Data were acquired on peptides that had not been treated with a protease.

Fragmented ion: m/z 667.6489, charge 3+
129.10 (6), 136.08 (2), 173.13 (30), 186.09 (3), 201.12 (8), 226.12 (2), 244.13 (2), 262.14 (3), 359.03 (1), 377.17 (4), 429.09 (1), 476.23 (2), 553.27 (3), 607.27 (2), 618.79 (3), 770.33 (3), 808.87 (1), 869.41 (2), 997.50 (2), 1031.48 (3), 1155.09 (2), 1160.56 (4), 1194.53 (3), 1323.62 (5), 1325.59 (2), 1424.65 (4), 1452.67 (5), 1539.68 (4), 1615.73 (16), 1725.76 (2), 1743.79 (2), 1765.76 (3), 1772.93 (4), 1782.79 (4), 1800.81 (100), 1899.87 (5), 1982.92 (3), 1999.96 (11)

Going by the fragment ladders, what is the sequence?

Neutral mass 1999.925 Da (precursor m/z 667.6489, 3+).

y series | from C-terminus | start H2O + H+ (19.018):
y2 262.14: +243.12 = a gap, perhaps D + K, or R + S
y3 377.17: +115.03 = D
y4 476.23: +99.06 = V
y6 770.33: +294.10 = a gap, perhaps F + M(+15.99), or M + Y
y7 869.41: +99.08 = V
y8 997.50: +128.09 = K
y9 1160.56: +163.06 = Y
y10 1323.62: +163.06 = Y
y11 1452.67: +129.05 = E
y12 1615.73: +163.06 = Y
y13 1743.79: +128.06 = Q
y14 1800.81: +57.02 = G
y15 1899.87: +99.06 = V
MH+ - last y ion: 101.06 = T

Together the steps give TVGQYEYYKV<gap 294.10>VD<gap 243.12>, with each open stretch written as its mass.

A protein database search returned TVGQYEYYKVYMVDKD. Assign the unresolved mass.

YM weighs 294.104, for the gap of 294.10.
KD weighs 243.122, for the gap of 243.12.
Its calculated mass is 1999.924 Da, and the precursor gives 1999.925.

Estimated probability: 0.99
What each peak is:
- y14, 1800.81
- a2, 173.13
- y12, 1615.73
- b2, 201.12
- y10, 1323.62
- y11, 1452.67
- y15, 1899.87
- y14-H2O, 1782.79
- y9, 1160.56
- y3, 377.17
- y6, 770.33
- internal GQ, 186.09
- y2, 262.14
- y7, 869.41
- y8, 997.50
- y13-H2O, 1725.76
- y2-H2O, 244.13
- y13, 1743.79
- imm(Y), 136.08
- y4, 476.23